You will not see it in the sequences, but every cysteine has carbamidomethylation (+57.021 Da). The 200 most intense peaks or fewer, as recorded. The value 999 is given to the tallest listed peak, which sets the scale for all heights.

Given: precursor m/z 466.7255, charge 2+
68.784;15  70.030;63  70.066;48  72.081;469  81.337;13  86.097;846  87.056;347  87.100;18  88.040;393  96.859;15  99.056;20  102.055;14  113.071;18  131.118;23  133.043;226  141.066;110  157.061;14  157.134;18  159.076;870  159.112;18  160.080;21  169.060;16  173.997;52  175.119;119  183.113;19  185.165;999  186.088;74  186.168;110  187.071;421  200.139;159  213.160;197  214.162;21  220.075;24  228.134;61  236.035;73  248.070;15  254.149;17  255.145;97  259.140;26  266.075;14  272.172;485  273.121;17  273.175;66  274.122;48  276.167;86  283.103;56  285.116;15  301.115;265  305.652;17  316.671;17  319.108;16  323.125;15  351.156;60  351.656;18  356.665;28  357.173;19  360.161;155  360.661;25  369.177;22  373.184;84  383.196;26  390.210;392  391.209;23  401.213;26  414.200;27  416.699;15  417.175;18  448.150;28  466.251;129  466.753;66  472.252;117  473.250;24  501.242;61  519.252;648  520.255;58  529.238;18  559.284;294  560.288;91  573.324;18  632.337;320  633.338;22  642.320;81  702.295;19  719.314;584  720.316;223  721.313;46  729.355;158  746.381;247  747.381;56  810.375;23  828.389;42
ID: DANLENTR (prob. 0.99)
Modifications: none
Theoretical neutral mass: 931.4359 Da
Intensity explained: 51%
Bond coverage: 6 of 7
Protein: Acyl-homoserine lactone acylase PvdQ (pvdQ, Q9I194)
Protein positions: 366-373
Precursor neutral mass: 931.436 Da
Stretches of unproven order: D1-A2
Marked peaks:
159.076 a2
86.097 imm L/I
519.252 y4
187.071 b2
88.040 a1
390.210 y3
87.056 imm N
632.337 y5
301.115 b3
746.381 y6
200.139 int. NL-CO
729.355 y6-NH3
175.119 y1
276.167 y2
373.184 y3-NH3
186.088 int. AN
228.134 int. NL
501.242 y4-H2O
520.255 y4 isotope
283.103 b3-H2O
747.381 y6 isotope
414.200 b4
259.140 y2-NH3
391.209 y3 isotope
633.338 y5 isotope
160.080 a2 isotope
87.100 imm L/I isotope
316.671 y5++
273.121 a3
169.060 b2-H2O
102.055 imm E
Another precursor seems to contribute: VICSAEPR, 2+, precursor 466.24. Ions: b2 213.160, y2 272.172, y3 401.213, y4 472.252, y5 559.284, y6 719.314

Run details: organism=Pseudomonas aeruginosa PAO1. Experimental condition: strain: PAO1; material: cell lysate; medium: iron-starvation medium. Cleavage enzyme: trypsin. Run on Q Exactive.